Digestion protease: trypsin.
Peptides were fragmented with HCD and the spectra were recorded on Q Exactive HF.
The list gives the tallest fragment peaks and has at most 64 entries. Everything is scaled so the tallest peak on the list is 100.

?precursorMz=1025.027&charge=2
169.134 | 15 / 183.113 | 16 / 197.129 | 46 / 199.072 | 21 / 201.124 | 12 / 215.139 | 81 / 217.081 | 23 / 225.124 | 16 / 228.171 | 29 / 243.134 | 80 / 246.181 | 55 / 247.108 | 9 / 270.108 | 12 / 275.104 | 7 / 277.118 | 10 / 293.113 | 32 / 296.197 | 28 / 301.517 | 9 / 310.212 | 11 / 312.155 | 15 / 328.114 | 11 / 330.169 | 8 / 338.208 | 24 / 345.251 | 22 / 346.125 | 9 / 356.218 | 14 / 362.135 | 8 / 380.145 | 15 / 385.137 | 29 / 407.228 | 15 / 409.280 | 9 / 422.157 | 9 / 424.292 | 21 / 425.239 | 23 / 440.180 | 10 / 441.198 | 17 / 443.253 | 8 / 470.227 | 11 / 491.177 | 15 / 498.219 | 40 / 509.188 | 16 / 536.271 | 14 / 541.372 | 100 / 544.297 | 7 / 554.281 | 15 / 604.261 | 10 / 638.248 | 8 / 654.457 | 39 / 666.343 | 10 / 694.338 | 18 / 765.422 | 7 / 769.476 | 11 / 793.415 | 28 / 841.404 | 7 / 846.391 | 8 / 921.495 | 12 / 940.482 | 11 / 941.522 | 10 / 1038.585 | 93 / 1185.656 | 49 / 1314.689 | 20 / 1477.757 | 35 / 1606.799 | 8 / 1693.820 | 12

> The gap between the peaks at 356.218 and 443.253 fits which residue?
The spacing comes out at 87.035. That corresponds to serine (S), residue mass 87.032.

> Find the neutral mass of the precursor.
From (m/z − 1.00728) × 2 we get 2048.039 Da.

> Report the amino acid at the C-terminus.
V = valine.

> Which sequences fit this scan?
ELLSEYEFPGDDLPVVKV
Confidence: 99%

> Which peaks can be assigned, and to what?
169.134 [int(PV-CO)]; 183.113 [int(LS-H2O)]; 197.129 [int(PV)]; 199.072 [int(SE-H2O)]; 201.124 [int(LS)]; 215.139 [a2]; 217.081 [int(SE)]; 225.124 [b2-H2O]; 228.171 [y2-H2O]; 243.134 [b2]; 246.181 [y2]; 270.108 [int(PGD)]; 275.104 [int(EY-H2O)]; 277.118 [int(EF)]; 293.113 [int(EY)]; 296.197 [int(PVV)]; 310.212 [int(LPV)]; 338.208 [b3-H2O]; 345.251 [y3]; 356.218 [b3]; 362.135 [int(SEY-H2O)]; 380.145 [int(SEY)]; 385.137 [int(PGDD)]; 409.280 [int(LPVV)]; 422.157 [int(EYE)]; 424.292 [int(PVVK)]; 425.239 [b4-H2O]; 440.180 [int(YEF)]; 441.198 [int(DDLP)]; 443.253 [b4]; 498.219 [int(PGDDL)]; 509.188 [int(SEYE)]; 541.372 [y5]; 554.281 [b5-H2O]; 654.457 [y6]; 769.476 [y7]; 846.391 [b7-H2O]; 941.522 [y9]; 1038.585 [y10]; 1185.656 [y11]; 1314.689 [y12]; 1477.757 [y13]; 1606.799 [y14]; 1693.820 [y15]

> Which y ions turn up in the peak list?
y2, y3, y5, y6, y7, y9, y10, y11, y12, y13, y14 and y15.

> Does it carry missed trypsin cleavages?
Cleavage did not occur after K17; the total is 1.